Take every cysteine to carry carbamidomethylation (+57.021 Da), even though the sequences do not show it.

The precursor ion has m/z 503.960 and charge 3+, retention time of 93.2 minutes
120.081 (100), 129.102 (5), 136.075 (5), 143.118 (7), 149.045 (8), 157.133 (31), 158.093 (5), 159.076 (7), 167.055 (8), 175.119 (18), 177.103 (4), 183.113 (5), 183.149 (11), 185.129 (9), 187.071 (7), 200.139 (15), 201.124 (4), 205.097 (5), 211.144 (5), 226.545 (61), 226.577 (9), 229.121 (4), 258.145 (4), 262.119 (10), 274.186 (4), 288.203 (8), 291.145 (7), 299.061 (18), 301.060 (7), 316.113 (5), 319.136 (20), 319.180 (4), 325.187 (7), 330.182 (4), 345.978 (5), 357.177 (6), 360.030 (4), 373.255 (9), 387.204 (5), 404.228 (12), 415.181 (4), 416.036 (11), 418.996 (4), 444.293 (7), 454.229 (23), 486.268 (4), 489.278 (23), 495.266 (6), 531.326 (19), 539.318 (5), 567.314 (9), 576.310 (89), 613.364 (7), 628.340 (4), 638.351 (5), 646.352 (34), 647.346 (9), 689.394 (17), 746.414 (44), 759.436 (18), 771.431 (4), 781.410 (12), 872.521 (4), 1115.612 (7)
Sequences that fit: {"ALPLNEIIDSAVVR": "99%"}
PTMs: none | Chemical formula: C67H116N18O21 | Theoretical neutral mass: 1508.8562 Da | Bond coverage: 10 of 13 | Protein: Flagellin (Ferpe_1849, H9UEF6) | Protein positions: 235-248 | Residues whose order the peaks leave open: A1-L2, P3-L4, N5-E6
Explained peaks: a2 157.133 | y1-NH3 158.093 | y1 175.119 | b2 185.129 | int(SAV) 258.145 | y2 274.186 | int(PLN) 325.187 | int(LNE) 357.177 | y3 373.255 | y4 444.293 | int(PLNE) 454.229 | y5 531.326 | int(PLNEI) 567.314 | y6-H2O 628.340 | b6 638.351 | y6 646.352 | y7 759.436 | y8 872.521 | y10 1115.612

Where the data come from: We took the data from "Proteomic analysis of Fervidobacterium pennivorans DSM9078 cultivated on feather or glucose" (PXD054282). The sample was prepared from Fervidobacterium pennivorans DSM 9078. Sample details: strain: DSM 9078; genome: CP003260. The digesting enzyme was trypsin. Instrument = Orbitrap Exploris 480.